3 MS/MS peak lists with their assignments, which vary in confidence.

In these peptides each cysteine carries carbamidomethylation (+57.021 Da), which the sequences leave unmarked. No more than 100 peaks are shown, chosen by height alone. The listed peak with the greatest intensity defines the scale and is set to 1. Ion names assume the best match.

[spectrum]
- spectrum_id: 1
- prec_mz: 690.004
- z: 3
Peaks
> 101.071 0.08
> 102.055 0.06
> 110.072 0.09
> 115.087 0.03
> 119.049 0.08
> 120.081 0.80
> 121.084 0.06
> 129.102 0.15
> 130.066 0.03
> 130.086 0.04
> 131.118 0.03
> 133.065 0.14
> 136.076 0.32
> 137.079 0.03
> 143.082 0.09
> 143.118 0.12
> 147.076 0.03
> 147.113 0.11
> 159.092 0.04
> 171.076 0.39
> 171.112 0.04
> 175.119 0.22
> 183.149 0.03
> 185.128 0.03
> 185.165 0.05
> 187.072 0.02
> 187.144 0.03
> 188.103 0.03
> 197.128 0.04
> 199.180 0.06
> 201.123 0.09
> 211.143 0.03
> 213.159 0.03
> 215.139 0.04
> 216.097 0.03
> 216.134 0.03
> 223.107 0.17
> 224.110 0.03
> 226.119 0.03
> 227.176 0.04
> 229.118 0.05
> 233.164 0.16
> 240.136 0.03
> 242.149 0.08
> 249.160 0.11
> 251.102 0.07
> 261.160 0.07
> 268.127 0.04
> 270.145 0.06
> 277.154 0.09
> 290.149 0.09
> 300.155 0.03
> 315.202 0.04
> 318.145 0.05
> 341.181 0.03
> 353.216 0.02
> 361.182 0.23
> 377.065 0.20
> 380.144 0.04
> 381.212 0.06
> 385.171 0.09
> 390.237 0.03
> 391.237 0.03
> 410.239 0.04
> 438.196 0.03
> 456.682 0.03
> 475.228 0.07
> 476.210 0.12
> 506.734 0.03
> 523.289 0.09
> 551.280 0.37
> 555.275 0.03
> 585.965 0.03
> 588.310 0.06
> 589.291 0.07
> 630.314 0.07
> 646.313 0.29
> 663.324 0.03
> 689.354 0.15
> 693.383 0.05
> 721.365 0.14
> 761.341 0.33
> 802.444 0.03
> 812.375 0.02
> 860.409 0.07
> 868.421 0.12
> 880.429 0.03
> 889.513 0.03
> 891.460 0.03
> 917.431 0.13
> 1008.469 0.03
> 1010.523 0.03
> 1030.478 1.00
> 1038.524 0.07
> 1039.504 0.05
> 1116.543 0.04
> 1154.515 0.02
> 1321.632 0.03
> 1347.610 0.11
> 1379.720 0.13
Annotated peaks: 175.119 [y1], 361.182 [y3], 476.210 [y4], 589.291 [y5], 646.313 [y6], 761.341 [y7], 860.409 [y8], 917.431 [y9], 1030.478 [y10], 1347.610 [y13], 171.112 [b2], 341.181 [b4], 551.280 [b6], 891.460 [b10], 1038.524 [b11], 506.734 [y10-H2O++], 143.118 [a2], 523.289 [a6], 1010.523 [a11], 143.082 [int P(+15.99)G-CO], 171.076 [int P(+15.99)G], 187.072 [int GE], 201.123 [int ID-CO], 229.118 [int ID], 268.127 [int P(+15.99)GP], 270.145 [int P(+15.99)GV], 318.145 [int P(+15.99)GF], 381.212 [int LP(+15.99)GP], 385.171 [int P(+15.99)GVD], 438.196 [int P(+15.99)GPP(+15.99)G], 555.275 [int P(+15.99)GVDGI], 102.055 [Imm-E], 120.081 [Imm-F], 121.084 [Imm-F 13C]
Top hit: GLP(+15.99)GPP(+15.99)GLP(+15.99)GFP(+15.99)GVDGIDGER
Assignment confidence: 70%
Alternative assignments: n/a

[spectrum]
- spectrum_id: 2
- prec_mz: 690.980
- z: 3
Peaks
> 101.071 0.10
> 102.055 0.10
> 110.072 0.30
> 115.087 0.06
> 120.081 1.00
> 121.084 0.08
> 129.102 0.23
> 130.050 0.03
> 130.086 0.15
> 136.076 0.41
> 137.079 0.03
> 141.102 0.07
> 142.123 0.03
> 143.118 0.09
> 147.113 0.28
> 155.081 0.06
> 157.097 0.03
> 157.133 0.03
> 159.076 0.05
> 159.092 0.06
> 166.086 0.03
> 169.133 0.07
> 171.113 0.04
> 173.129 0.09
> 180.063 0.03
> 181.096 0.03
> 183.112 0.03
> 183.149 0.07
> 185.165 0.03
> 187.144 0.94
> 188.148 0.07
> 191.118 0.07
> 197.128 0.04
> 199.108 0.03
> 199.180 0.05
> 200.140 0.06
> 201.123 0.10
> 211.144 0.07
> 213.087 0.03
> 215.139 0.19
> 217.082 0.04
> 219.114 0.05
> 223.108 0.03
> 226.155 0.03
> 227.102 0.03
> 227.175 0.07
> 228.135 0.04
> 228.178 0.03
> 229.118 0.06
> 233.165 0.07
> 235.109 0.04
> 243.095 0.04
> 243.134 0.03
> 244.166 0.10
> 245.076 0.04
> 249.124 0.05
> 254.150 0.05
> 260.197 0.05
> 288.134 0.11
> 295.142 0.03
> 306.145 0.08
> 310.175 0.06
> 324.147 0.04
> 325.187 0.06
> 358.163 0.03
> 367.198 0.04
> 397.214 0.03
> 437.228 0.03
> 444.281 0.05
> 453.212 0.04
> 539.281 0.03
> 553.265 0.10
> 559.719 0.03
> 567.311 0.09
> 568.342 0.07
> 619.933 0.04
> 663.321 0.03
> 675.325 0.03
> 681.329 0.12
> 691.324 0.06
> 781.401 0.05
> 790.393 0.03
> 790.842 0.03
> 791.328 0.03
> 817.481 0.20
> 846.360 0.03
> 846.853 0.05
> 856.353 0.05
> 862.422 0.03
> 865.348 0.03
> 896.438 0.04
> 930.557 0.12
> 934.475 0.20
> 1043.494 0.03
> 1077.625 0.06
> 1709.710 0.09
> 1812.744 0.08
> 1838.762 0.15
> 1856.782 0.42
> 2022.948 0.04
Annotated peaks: 147.113 [y1], 310.175 [y2], 367.198 [y3], 567.311 [y5], 781.401 [y7], 790.842 [y14++], 1709.710 [y15], 1856.782 [y16], 215.139 [b2], 129.102 [y1-H2O], 130.086 [y1-NH3], 846.360 [y15-H2O++], 846.853 [y15-NH3++], 1838.762 [y16-H2O], 197.128 [b2-H2O], 187.144 [a2], 143.118 [int LG-CO], 171.113 [int LG], 173.129 [int TV-CO], 183.112 [int TV-H2O], 201.123 [int TV], 217.082 [int ED-CO], 245.076 [int ED], 249.124 [int TF], 102.055 [Imm-E], 120.081 [Imm-F], 136.076 [Imm-Y], 121.084 [Imm-F 13C], 137.079 [Imm-Y 13C], 188.148 [a2 13C]
Top hit: TLFEDETFPATVDSLGYK with a calcium ion in place of two protons (+37.947 Da) (unlocalised)
Assignment confidence: 40%
Alternative assignments: n/a

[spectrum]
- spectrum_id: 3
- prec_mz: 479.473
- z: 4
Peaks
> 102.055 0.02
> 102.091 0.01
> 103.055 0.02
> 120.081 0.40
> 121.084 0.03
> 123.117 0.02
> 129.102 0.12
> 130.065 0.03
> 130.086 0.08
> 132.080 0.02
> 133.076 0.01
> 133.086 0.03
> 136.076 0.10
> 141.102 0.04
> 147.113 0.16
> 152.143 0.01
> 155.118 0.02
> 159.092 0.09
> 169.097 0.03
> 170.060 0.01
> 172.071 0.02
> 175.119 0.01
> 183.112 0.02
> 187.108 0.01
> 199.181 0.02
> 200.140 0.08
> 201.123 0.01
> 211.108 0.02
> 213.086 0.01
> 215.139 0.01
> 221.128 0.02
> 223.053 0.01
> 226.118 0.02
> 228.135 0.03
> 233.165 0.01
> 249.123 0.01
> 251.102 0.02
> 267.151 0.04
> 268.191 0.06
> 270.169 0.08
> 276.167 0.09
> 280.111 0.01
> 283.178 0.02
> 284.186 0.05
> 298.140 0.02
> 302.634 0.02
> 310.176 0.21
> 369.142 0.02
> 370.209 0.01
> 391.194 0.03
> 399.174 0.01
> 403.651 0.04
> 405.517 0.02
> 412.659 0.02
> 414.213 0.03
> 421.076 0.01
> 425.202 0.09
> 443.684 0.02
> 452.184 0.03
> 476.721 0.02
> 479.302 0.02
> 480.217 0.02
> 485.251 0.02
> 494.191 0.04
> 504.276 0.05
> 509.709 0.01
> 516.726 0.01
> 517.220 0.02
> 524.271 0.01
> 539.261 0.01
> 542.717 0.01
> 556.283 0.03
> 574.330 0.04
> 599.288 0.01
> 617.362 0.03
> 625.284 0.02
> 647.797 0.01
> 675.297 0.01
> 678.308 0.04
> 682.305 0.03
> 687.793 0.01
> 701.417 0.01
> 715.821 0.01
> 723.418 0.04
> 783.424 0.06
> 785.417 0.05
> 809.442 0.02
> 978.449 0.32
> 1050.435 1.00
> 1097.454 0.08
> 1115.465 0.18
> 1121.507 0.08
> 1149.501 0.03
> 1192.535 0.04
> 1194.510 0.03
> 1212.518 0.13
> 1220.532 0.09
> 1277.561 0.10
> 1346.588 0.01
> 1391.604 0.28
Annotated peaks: 147.113 [y1], 310.176 [y2], 425.202 [y3], 524.271 [y4], 509.709 [y9++], 1115.465 [y10], 1212.518 [y11], 715.821 [y13++], 228.135 [b2], 414.213 [b3], 485.251 [b4], 556.283 [b5], 1050.435 [b9], 1149.501 [b10], 1220.532 [b11], 1277.561 [b12], 1391.604 [b13], 129.102 [y1-H2O], 130.086 [y1-NH3], 678.308 [y6-NH3], 1097.454 [y10-H2O], 1194.510 [y11-H2O], 211.108 [b2-NH3], 539.261 [b5-NH3], 200.140 [a2], 1121.507 [a10], 172.071 [int GN], 120.081 [Imm-F], 136.076 [Imm-Y], 159.092 [Imm-W], 121.084 [Imm-F 13C]
Top hit: NLWAAFPPDVAGNVDYK with a calcium ion in place of two protons (+37.947 Da) (unlocalised)
Assignment confidence: 90%
Alternative assignments: n/a

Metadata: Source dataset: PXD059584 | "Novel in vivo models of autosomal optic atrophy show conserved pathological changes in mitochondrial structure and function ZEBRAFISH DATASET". Origin (species): Danio rerio. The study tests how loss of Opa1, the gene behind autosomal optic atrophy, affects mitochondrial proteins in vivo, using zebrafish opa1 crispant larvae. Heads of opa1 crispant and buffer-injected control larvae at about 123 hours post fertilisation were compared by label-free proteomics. Conditions of this sample: material: larval heads. Protease for the digest: trypsin. Instrument | Q Exactive. Fragment peaks have been charge-reduced to 1+ wherever their charge could be determined.